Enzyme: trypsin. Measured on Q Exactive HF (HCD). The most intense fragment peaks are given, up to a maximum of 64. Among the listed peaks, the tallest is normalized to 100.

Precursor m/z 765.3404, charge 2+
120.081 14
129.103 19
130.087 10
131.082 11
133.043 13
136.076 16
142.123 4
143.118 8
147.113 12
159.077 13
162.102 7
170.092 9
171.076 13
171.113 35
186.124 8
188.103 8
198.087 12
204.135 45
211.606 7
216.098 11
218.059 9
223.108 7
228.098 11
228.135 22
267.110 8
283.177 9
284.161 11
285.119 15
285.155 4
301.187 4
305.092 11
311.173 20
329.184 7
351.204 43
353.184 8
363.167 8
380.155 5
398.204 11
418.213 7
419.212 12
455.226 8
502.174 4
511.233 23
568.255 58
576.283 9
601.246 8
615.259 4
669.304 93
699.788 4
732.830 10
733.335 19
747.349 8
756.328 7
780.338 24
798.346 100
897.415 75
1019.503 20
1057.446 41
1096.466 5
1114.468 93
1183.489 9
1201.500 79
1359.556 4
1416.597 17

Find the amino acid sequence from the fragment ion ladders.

Precursor m/z 765.3404 at 2+ works out to 1528.666 Da neutral mass.

Start at 19.018 (water plus a proton) and follow the y series from the C-terminus:
y1 147.113: +128.095 = K
y2 204.135: +57.022 = G
y3 351.204: +147.069 = F
y4 511.233: +160.029 = C(+57.02)
y5 568.255: +57.022 = G
y6 669.304: +101.049 = T
y7 798.346: +129.042 = E
y8 897.415: +99.069 = V
y9 1057.446: +160.031 = C(+57.02)
y10 1114.468: +57.022 = G
y11 1201.500: +87.032 = S
y 1416.597: +215.097 = maybe N + T, or Q + S; order not shown
Intact peptide (MH+) less the final y ion: 113.08 = L/I

The b series is read from the N-terminus and starts from a proton (1.007):
b2 171.113: +170.106 = maybe A + V, or G + L/I; order not shown
b3 228.135: +57.022 = G
b4 329.184: +101.049 = T

Across the two ladders, b 171.113 to the complement of y 1416.597: 57.03 = G

The peptide that matches is LGGTSGC[Carbamidomethyl]VETGC[Carbamidomethyl]FGK, with a calculated mass of 1528.665 Da. Caveat: nothing in these steps tells L from I.

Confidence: secure
Peak identities:
imm(F)	120.081
y1-H2O	129.103
y1-NH3	130.087
internal GT-CO	131.082
imm(C(cam))	133.043
a2	143.118
y1	147.113
internal GT	159.077
b2	171.113
y2-H2O	186.124
internal GGT-H2O	198.087
y2	204.135
internal GGT	216.098
internal GC[Carbamidomethyl]	218.059
b3	228.135
a4	301.187
internal SGC[Carbamidomethyl]	305.092
b4-H2O	311.173
b4	329.184
y3	351.204
b5-H2O	398.204
b6-H2O	455.226
y4	511.233
y5	568.255
b7-H2O	615.259
y6	669.304
y14-H2O²⁺	699.788
y7-H2O	780.338
y7	798.346
y8	897.415
y9	1057.446
y10-H2O	1096.466
y10	1114.468
y11-H2O	1183.489
y11	1201.500
y14	1416.597